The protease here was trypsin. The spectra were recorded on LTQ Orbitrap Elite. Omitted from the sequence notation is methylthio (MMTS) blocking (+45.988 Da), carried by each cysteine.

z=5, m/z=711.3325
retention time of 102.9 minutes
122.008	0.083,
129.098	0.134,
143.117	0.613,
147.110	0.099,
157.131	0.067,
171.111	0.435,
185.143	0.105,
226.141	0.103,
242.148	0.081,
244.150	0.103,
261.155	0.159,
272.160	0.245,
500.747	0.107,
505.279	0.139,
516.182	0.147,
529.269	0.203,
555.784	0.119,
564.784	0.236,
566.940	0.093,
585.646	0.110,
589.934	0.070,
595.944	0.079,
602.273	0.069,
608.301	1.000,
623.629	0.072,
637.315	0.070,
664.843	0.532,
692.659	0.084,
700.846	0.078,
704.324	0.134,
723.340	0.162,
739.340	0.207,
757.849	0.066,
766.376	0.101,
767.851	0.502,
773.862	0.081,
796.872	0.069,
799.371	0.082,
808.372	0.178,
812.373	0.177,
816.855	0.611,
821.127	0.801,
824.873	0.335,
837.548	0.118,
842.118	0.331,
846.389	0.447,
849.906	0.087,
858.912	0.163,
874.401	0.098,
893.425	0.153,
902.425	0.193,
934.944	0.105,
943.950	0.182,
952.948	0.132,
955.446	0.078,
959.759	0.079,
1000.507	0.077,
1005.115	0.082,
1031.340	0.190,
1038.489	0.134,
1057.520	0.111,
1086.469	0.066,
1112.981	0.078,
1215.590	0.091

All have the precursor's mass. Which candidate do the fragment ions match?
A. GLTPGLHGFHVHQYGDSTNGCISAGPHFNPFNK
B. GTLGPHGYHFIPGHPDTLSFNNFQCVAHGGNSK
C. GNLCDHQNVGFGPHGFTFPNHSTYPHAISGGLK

Candidate A: GLTPGLHGFHVHQYGDSTNGCISAGPHFNPFNK. Tally of matched b and y ions: 25 for A, 2 for B and 1 for C.

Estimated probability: 0.99
What each peak is: 147.110 [y1], 261.155 [y2], 505.279 [y4], 766.376 [y6], 1000.507 [y8], 500.747 [y8++], 1057.520 [y9], 529.269 [y9++], 564.784 [y10++], 1215.590 [y11], 608.301 [y11++], 664.843 [y12++], 739.340 [y13++], 767.851 [y14++], 824.873 [y15++], 1086.469 [y20++], 959.759 [y26+++], 171.111 [b2], 272.160 [b3], 858.912 [b16++], 902.425 [b17++], 952.948 [b18++], 1038.489 [b20++], 692.659 [b20+++], 1112.981 [b21++], 849.906 [b16-H2O++], 893.425 [b17-H2O++], 943.950 [b18-H2O++], 143.117 [a2]